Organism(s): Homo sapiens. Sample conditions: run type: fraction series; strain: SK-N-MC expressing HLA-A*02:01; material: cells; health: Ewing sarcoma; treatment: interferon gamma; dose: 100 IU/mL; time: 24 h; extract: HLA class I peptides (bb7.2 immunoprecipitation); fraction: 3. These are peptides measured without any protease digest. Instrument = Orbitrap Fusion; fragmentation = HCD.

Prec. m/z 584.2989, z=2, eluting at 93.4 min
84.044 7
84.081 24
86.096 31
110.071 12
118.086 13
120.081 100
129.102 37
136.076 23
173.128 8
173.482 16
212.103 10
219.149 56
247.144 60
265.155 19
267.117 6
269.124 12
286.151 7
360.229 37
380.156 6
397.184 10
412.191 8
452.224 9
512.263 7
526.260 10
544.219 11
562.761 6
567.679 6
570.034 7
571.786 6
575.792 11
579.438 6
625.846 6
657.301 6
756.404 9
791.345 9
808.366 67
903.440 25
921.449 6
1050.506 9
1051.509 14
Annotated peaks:
- y1+, 118.09
- y2+, 265.16
- y3+, 412.19
- y7+, 808.37
- y8+, 921.45
- b2+, 247.14
- b3+, 360.23
- b7+, 756.40
- b8+, 903.44
- b9+, 1050.51
- y7-NH3+, 791.35
- a2+, 219.15
- internal-PN, 212.10
- internal-PNG, 269.12
- internal-PNGQ, 397.18
- internal-PNGQM[Oxidation], 544.22
- immonium Q-NH3, 84.04
- immonium L/I, 86.10
- immonium F, 120.08
Candidates, best first:
#1 FVLPNGQM[Oxidation]FV (prob. 99%)
Modified residues: oxidation on M8 | Molecular formula: C55H82N12O14S | Calculated mass: 1166.5794 Da | Precursor mass error: +3.3 ppm | Explained intensity: 68% | Protein match: Metalloendopeptidase OMA1, mitochondrial (OMA1, Q96E52) | Species: Homo sapiens | Residues whose order the peaks leave open: F1-V2, P4-Q7